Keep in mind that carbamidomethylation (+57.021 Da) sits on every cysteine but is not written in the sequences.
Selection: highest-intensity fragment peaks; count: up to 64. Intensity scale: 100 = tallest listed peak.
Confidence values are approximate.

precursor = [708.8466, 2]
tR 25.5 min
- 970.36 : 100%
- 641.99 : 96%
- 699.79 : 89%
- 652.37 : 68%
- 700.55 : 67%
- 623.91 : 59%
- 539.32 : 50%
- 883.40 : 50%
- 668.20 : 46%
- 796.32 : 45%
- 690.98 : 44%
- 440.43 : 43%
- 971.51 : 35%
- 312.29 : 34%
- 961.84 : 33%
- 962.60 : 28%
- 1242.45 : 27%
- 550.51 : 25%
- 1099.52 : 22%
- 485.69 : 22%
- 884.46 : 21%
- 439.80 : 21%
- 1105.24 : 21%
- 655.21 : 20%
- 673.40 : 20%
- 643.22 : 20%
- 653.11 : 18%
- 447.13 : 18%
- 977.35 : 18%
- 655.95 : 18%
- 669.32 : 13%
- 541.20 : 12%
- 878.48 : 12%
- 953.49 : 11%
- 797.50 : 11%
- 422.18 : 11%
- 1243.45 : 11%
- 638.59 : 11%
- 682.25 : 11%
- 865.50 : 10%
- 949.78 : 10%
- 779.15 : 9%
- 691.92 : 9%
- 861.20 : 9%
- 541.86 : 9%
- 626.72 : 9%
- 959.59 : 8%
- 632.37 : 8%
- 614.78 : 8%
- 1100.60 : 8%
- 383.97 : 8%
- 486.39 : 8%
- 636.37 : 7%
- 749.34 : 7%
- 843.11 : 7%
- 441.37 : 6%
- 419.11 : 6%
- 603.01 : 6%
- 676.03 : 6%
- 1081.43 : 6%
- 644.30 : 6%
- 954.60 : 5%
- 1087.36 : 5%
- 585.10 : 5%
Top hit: IGFESSQEVQHR (99%)
Formula: C60H93N19O21 | Calculated mass: 1415.6793 Da | Error: -0.5 ppm | Intensity explained: 60% | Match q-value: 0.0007 | Source protein: Small ribosomal subunit protein uS10 (RPS20, P35686) | Stretches of unproven order: none
What each peak is: y8 970.36, precursor-H2O^2+ 699.79, y11^2+ 652.37, y10^2+ 623.91, y4 539.32, y7 883.40, y5 668.20, y6 796.32, y3 440.43, y8 iso1 971.51, y2 312.29, b11 1242.45, y9^2+ 550.51, y9 1099.52, y8^2+ 485.69, y7 iso1 884.46, b4 447.13, b9 977.35, y5 iso1 669.32, b8 878.48, y6 iso1 797.50, y3-H2O 422.18, b11 iso1 1243.45, b8-NH3 861.20, y9 iso1 1100.60, b7 749.34, y3 iso1 441.37, a4 419.11, b6-H2O 603.01, y9-H2O 1081.43, b10-H2O 1087.36

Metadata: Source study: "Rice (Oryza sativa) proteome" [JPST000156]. organism=Oryza sativa. Recorded for this sample: material: undifferentiated cultured cells; extract: tryptic digest; fraction: SCX flow-through. Digestion enzyme: trypsin. Setup: LTQ Orbitrap, CID. Expect fragment mass errors of up to 0.5 m/z.